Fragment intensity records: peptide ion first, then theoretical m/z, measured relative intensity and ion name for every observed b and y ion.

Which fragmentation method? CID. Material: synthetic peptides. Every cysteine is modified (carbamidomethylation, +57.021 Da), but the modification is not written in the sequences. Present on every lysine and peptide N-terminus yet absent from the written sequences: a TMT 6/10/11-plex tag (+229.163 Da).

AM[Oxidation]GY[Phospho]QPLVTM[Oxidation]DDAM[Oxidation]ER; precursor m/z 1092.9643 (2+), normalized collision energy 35
448.24 12 b2
451.20 2 y3
505.26 3 b3
522.23 72 y4
606.77 1 y10^2
637.26 83 y5
719.32 3 y12^2
748.29 12 b4
752.29 13 y6
840.84 12 y13^2
876.35 68 b5
899.32 12 y7
942.86 2 y15^2
973.41 11 b6
1000.37 84 y8
1086.49 2 b7
1099.44 9 y9
1185.56 100 b8
1212.52 4 y10
1286.61 2 b9
1309.58 57 y11
1433.64 8 b10
1437.63 4 y12
1548.67 49 b11
1663.69 57 b12
1680.66 4 y13
1734.73 5 b13
1737.69 9 y14
1881.77 2 b14
1884.72 5 y15

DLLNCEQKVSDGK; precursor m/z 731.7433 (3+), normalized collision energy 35
345.20 20 b1
376.28 6 y1
433.30 95 y2
458.28 15 b2
546.34 20 y6^2
548.32 7 y3
571.37 15 b3
610.37 26 y7^2
635.36 31 y4
674.90 6 y8^2
685.41 9 b4
734.42 6 y5
754.91 6 y9^2
779.94 40 b9^2
811.93 14 y10^2
823.45 10 b10^2
845.44 5 b5
868.47 8 y11^2
880.97 100 b11^2
909.48 2 b12^2
925.02 34 y12^2
974.48 19 b6
1091.68 2 y6
1102.54 7 b7

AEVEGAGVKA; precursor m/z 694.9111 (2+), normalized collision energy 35
301.21 30 b1
430.25 95 b2
447.31 54 y2
529.32 52 b3
544.81 2 y9^2
546.38 14 y3
603.40 56 y4
650.39 92 b9^2
658.36 99 b4
674.44 28 y5
715.38 24 b5
731.46 100 y6
786.42 37 b6
843.44 33 b7
860.50 67 y7
942.51 37 b8
959.57 68 y8
1088.61 31 y9

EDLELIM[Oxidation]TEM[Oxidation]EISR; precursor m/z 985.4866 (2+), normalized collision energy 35
474.24 100 b2
587.32 33 b3
716.37 67 b4
829.45 67 b5
942.53 100 b6
1319.66 33 b9
1496.73 33 y12

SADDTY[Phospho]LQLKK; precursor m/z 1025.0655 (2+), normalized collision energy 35
317.20 5 b1
376.28 60 y1
388.24 7 b2
503.27 83 b3
544.38 4 y5^2
618.29 100 b4
665.90 1 y6^2
716.42 28 y7^2
719.34 3 b5
733.53 51 y2
773.94 23 y8^2
831.45 6 y9^2
837.43 25 b10^2
846.62 31 y3
866.97 35 y10^2
962.37 74 b6
974.68 30 y4
1075.45 25 b7
1087.76 26 y5
1203.51 17 b8
1316.60 15 b9
1330.79 8 y6
1431.84 81 y7
1546.86 62 y8
1661.89 6 y9
1673.86 26 b10
1732.93 7 y10

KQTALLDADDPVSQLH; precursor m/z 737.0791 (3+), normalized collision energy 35
269.16 2 y2
397.22 1 y3
408.77 2 b3^2
444.29 5 b4^2
484.25 3 y4
500.83 8 b5^2
557.37 6 b6^2
587.43 2 b1
605.29 2 y11^2
614.89 30 b7^2
650.41 6 b8^2
680.37 26 y6
697.35 2 y13^2
707.92 25 b9^2
715.49 12 b2
765.43 100 b10^2
795.40 5 y7
813.96 4 b11^2
863.49 14 b12^2
887.57 1 b4
907.01 4 b13^2
910.43 3 y8
971.04 19 b14^2
981.46 4 y9
1000.66 2 b5
1027.58 34 b15^2
1096.49 2 y10
1113.74 1 b6
1209.57 1 y11
1228.77 1 b7
1529.86 2 b10

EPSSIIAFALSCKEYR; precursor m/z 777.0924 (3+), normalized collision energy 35
338.18 17 y2
359.21 21 b1
456.27 1 b2
467.22 2 y3
492.76 2 y5^2
536.28 3 y6^2
543.30 2 b3
592.82 3 y7^2
628.34 5 y8^2
630.33 11 b4
701.87 3 y9^2
737.39 8 y10^2
743.41 27 b5
793.93 7 y11^2
824.48 3 y4
850.47 2 y12^2
856.50 9 b6
893.99 3 y13^2
927.53 15 b7
932.03 9 b13^2
937.51 2 y14^2
984.51 7 y5
986.03 100 y15^2
996.55 53 b14^2
1071.55 16 y6
1074.60 5 b8
1078.08 12 b15^2
1145.64 5 b9
1184.63 8 y7
1255.67 8 y8
1258.72 3 b10
1402.73 6 y9
1473.77 5 y10
1586.86 2 y11

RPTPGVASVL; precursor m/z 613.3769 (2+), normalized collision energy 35
231.17 2 y2
369.73 4 b5^2
386.27 6 b1
419.26 10 b6^2
454.78 25 b7^2
483.32 5 b2
488.31 1 y5
498.30 100 b8^2
547.83 81 b9^2
584.37 2 b3
642.38 5 y7
738.45 2 b5
837.51 8 b6
840.48 3 y9
908.55 10 b7
995.58 15 b8
1094.65 2 b9

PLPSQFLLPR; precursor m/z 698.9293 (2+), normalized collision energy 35
272.17 7 y2
327.22 1 b1
385.26 3 y3
440.31 39 b2
498.34 3 y4
537.36 2 b3
624.39 2 b4
645.41 3 y5
752.45 16 b5
773.47 2 y6
860.50 5 y7
899.52 16 b6
957.55 100 y8
1012.60 19 b7
1070.64 8 y9
1125.69 30 b8
1222.74 4 b9

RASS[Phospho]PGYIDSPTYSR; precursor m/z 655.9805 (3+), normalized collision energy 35
355.68 2 y6^2
433.21 3 b6^2
457.31 1 b2
514.74 6 b7^2
526.26 1 y4
571.28 6 b8^2
579.77 8 y10^2
623.31 100 y5
628.30 28 y11^2
672.31 1 b10^2
710.35 16 y6
711.34 8 b4
825.37 10 y7
896.41 1 b14^2
938.46 7 y8
1101.52 2 y9
1255.60 7 y11
1256.59 5 b9

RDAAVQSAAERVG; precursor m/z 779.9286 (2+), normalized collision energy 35
331.21 16 y3
345.18 4 y7^2
386.27 12 b1
409.21 4 y8^2
435.75 4 b6^2
458.75 2 y9^2
460.25 7 y4
479.27 10 b7^2
494.26 4 y10^2
501.30 28 b2
514.79 6 b8^2
529.78 4 y11^2
531.29 7 y5
550.31 19 b9^2
572.34 7 b3
587.30 8 y12^2
602.33 12 y6
614.83 15 b10^2
643.37 9 b4
689.36 8 y7
692.88 100 b11^2
742.44 62 b5
817.42 8 y8
870.50 9 b6
916.48 6 y9
957.53 5 b7
987.52 6 y10
1028.57 10 b8
1058.56 67 y11
1099.61 7 b9
1173.59 41 y12
1228.65 25 b10
1384.75 8 b11

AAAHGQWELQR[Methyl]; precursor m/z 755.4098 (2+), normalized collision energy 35
301.21 33 b1
317.19 4 y2
319.18 3 b5^2
372.24 61 b2
373.20 7 y5^2
383.21 22 b6^2
430.28 32 y3
437.23 2 y6^2
443.28 76 b3
465.74 3 y7^2
476.25 17 b7^2
534.27 12 y8^2
540.77 81 b8^2
559.32 14 y4
569.79 8 y9^2
580.34 51 b4
597.32 39 b9^2
605.31 8 y10^2
637.36 24 b5
661.35 44 b10^2
745.40 36 y5
765.42 33 b6
873.46 12 y6
930.48 100 y7
951.50 19 b7
1067.54 85 y8
1080.54 53 b8
1138.58 45 y9
1193.63 25 b9
1209.61 46 y10
1321.69 37 b10

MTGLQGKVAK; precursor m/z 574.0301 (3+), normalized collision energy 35
361.21 25 b1
376.28 39 y1
447.31 32 y2
452.32 7 y4^2
462.26 14 b2
480.83 25 y5^2
519.28 18 b3
544.86 29 y6^2
546.38 39 y3
587.85 54 b7^2
601.41 14 y7^2
629.92 46 y8^2
632.36 18 b4
637.39 43 b8^2
672.91 21 b9^2
680.44 100 y9^2
760.42 25 b5
817.44 4 b6
960.66 7 y5

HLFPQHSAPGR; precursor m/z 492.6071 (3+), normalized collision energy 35
175.12 51 y1
200.62 3 y4^2
232.14 3 y2
244.13 1 y5^2
312.66 24 y6^2
314.19 7 b3^2
329.19 10 y3
362.72 6 b4^2
367.23 10 b1
376.69 12 y7^2
400.23 28 y4
425.22 67 y8^2
426.75 17 b5^2
480.31 36 b2
498.75 1 y9^2
538.80 24 b7^2
555.30 3 y10^2
574.31 100 b8^2
624.32 28 y6
627.38 76 b3
651.35 4 b10^2
752.38 3 y7
849.43 6 y8
852.49 15 b5